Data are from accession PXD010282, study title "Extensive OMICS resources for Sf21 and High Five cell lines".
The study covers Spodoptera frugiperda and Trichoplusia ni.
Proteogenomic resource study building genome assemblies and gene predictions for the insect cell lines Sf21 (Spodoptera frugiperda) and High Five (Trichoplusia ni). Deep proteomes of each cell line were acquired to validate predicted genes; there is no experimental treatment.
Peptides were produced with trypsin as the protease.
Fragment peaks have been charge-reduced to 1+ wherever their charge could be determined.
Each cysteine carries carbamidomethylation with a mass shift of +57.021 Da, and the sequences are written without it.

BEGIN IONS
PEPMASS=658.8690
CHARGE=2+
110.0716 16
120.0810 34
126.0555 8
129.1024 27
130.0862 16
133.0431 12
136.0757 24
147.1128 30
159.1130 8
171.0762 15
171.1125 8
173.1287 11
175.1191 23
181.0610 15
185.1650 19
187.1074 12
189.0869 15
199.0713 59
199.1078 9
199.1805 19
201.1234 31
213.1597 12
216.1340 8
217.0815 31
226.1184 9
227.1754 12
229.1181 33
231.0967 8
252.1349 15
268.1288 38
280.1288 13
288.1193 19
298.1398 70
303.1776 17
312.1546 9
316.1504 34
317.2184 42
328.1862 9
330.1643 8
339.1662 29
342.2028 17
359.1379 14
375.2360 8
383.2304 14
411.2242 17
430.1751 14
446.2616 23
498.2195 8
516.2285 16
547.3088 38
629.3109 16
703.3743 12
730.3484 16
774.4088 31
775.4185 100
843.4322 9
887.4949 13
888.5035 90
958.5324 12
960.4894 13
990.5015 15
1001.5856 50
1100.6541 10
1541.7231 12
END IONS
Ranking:
* ESVLLDITEGIK, 99%
Chemical formula: C58H101N13O21
Error: -0.0 ppm
Bonds covered: 8 of 11
Species: Spodoptera frugiperda
Observed mass: 1315.723 Da
Order not shown by the fragments: E1-S2, D6-I7, G10-I11
Assignments:
mz,ion
775.4185,y7
888.5035,y8
298.1398,b3-H2O
199.0713,b2-H2O
1001.5856,y9
317.2184,y3
547.3088,y5
316.1504,b3
229.1181,internal LD
201.1234,internal LD-CO
217.0815,b2
147.1128,y1
129.1024,y1-H2O
446.2616,y4
185.1650,internal VL-CO
288.1193,internal TEG
199.1805,internal LL-CO
342.2028,internal LLD
411.2242,b4-H2O
130.0862,y1-NH3
189.0869,a2
187.1074,internal SV
227.1754,internal LL
213.1597,internal VL
1100.6541,y10
312.1546,internal DIT-H2O
159.1130,internal SV-CO
171.1125,internal GI
330.1643,internal DIT
231.0967,internal TE